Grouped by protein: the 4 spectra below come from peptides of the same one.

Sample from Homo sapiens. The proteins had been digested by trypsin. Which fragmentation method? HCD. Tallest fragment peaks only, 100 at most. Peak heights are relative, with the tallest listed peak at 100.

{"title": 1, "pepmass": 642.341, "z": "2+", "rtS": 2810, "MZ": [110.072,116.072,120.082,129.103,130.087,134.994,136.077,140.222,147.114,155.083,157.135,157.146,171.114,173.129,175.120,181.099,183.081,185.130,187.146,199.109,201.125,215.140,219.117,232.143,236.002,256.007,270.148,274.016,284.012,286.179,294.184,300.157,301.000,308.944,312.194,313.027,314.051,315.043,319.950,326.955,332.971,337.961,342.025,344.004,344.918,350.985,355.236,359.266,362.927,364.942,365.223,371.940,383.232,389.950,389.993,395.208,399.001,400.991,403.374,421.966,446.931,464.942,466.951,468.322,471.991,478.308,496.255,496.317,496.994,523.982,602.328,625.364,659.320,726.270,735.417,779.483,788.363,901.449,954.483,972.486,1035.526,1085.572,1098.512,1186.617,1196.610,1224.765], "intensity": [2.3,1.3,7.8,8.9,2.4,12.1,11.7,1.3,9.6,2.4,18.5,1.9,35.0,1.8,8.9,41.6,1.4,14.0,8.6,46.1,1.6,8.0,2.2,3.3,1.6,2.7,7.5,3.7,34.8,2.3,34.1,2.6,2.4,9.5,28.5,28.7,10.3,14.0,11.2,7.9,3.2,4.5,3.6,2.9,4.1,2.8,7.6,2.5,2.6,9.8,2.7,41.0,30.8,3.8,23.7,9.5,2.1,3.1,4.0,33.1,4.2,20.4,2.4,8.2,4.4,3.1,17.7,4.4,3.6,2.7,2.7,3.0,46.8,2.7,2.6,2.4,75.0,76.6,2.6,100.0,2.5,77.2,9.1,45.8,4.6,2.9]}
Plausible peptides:
1. PTLALEYTYGR, 99%
Marked peaks:
136.077,immonium Y
157.135,internal LA-CO
171.114,a2
175.120,y1
181.099,b2-H2O
185.130,internal LA
187.146,internal TL-CO
199.109,b2
215.140,internal TL
232.143,y2
286.179,internal TLA
294.184,b3-H2O
312.194,b3
355.236,a4
365.223,b4-H2O
383.232,b4
395.208,y3
468.322,a5
478.308,b5-H2O
496.255,y4
496.317,b5
625.364,b6
659.320,y5
788.363,y6
901.449,y7
954.483,y8-H2O
972.486,y8
1085.572,y9
1186.617,y10

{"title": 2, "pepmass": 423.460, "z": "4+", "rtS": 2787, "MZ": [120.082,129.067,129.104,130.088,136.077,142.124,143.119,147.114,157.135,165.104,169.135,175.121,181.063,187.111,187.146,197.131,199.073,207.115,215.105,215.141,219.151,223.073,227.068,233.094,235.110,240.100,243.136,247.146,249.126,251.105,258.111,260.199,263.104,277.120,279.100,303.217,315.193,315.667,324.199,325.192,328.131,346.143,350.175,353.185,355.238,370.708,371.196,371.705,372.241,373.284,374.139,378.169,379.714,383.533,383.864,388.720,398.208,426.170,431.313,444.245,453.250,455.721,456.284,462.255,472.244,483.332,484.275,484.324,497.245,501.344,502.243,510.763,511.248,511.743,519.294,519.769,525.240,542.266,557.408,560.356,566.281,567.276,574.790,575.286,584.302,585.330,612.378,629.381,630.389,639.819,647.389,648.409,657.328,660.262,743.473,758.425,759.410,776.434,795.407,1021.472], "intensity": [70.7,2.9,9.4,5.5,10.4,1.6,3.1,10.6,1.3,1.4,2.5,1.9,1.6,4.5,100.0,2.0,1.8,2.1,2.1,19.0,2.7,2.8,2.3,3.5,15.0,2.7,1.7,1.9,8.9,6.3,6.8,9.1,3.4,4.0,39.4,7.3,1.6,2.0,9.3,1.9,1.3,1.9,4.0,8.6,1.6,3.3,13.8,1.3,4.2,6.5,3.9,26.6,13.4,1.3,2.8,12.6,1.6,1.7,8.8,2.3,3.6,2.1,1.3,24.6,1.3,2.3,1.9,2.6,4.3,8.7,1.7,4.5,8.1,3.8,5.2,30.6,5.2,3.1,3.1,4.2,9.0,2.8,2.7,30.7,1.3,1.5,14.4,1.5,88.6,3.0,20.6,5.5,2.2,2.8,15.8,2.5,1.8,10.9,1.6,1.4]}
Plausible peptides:
1. YDVFQDFESEKRK, 99%
Marked peaks:
120.082,immonium F
129.104,y1-H2O
130.088,y1-NH3
136.077,immonium Y
147.114,y1
187.111,internal DV-CO
215.105,internal DV
219.151,internal VF-CO
235.110,internal DF-CO
247.146,internal VF
249.126,internal FE-CO
251.105,a2
263.104,internal DF
277.120,internal FE
279.100,b2
303.217,y2
315.193,y5-H2O++
324.199,y5++
350.175,a3
378.169,b3
379.714,y6-H2O++
388.720,y6++
431.313,y3
453.250,y7-H2O++
462.255,y7++
497.245,a4
510.763,y8-H2O++
519.769,y8++
525.240,b4
560.356,y4
574.790,y9-H2O++
575.286,y9-NH3++
629.381,y5-H2O
647.389,y5
657.328,y10++
758.425,y6-H2O
759.410,y6-NH3
776.434,y6

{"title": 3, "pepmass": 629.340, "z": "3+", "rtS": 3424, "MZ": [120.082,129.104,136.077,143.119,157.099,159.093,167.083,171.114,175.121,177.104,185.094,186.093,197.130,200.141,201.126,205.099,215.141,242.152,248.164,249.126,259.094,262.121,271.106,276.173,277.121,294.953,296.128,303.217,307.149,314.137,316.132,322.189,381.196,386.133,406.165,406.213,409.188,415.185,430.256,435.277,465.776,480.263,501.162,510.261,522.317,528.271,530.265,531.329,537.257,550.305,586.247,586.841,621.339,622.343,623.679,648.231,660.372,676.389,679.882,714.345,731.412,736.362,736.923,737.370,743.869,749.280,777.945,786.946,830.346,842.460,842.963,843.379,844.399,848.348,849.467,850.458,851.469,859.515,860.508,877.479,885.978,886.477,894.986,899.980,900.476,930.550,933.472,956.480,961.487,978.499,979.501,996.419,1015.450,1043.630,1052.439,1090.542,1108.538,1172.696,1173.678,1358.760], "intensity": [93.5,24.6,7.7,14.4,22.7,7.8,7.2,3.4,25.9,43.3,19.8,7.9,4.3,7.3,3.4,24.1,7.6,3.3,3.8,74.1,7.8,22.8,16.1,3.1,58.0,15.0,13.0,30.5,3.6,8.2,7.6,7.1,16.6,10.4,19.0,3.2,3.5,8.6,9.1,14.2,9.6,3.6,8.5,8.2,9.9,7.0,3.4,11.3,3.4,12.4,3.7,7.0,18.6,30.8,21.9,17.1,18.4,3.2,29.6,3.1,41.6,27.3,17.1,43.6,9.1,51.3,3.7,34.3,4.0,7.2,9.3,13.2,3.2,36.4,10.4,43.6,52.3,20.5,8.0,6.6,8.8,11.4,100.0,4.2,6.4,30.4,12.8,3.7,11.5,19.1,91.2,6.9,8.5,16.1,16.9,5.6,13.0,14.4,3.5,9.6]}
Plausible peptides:
1. PSETLWEIAKAEVEKR, 90%
Marked peaks:
157.099,a2
159.093,immonium W
167.083,b2-H2O
175.121,y1
185.094,b2
296.128,b3-H2O
303.217,y2
314.137,b3
415.185,b4
430.256,y7++
465.776,y8++
510.261,b5-H2O
522.317,y9++
528.271,b5
530.265,internal ETLW
531.329,y4
586.841,y10++
660.372,y5
679.882,y11++
714.345,b6
731.412,y6
777.945,y13-H2O++
786.946,y13++
842.460,y14-H2O++
842.963,y14-NH3++
851.469,y14++
859.515,y7
885.978,y15-H2O++
886.477,y15-NH3++
894.986,y15++
930.550,y8
956.480,b8
1043.630,y9
1358.760,y11

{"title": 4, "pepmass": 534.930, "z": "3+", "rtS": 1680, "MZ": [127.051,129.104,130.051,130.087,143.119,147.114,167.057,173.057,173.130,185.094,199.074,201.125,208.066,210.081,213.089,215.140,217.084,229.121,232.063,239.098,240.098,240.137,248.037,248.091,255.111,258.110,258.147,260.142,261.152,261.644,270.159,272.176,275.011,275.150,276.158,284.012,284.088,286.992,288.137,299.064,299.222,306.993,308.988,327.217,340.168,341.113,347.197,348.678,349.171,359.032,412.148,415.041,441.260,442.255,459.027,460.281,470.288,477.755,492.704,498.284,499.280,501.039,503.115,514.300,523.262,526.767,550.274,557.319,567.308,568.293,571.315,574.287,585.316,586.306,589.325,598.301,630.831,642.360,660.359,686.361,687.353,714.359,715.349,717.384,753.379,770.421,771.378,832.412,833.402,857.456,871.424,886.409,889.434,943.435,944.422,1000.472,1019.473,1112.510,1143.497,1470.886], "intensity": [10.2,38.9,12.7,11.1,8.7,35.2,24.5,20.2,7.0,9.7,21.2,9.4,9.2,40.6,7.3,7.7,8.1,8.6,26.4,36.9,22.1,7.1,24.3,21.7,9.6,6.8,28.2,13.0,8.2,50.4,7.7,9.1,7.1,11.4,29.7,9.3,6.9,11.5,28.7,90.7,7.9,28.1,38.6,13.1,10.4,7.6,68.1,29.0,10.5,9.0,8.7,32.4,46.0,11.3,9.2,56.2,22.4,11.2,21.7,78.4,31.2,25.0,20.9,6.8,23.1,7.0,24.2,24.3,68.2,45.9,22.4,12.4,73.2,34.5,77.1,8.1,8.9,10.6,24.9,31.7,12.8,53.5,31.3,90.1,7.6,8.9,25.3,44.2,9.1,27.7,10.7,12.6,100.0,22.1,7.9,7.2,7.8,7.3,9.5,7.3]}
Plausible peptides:
1. RGINGSEGDGAEIAEK, 90%
Marked peaks:
129.104,y1-H2O
130.087,y1-NH3
147.114,y1
173.057,internal GD
199.074,internal SE-H2O
217.084,internal SE
240.098,internal GAE-H2O
258.110,internal GAE
258.147,y2-H2O
276.158,y2
299.222,a3
327.217,b3
347.197,y3
348.678,b7-H2O++
349.171,b7-NH3++
441.260,b4
460.281,y4
470.288,a5
498.284,b5
557.319,a6
567.308,b6-H2O
568.293,b6-NH3
571.315,y5-H2O
585.316,b6
589.325,y5
660.359,y6
686.361,a7
714.359,b7
717.384,y7
771.378,b8
832.412,y8
871.424,y9-H2O
886.409,b9
889.434,y9
943.435,b10
1000.472,y10-H2O

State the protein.
Cytoplasmic dynein 2 light intermediate chain 1 (DYNC2LI1, Q8TCX1).

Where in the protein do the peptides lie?
PSETLWEIAKAEVEKR (2-17), RGINGSEGDGAEIAEK (17-32), PTLALEYTYGR (60-70), YDVFQDFESEKRK (188-200).

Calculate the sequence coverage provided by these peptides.
Residues covered: 55; residues in the protein: 351; coverage: 16%.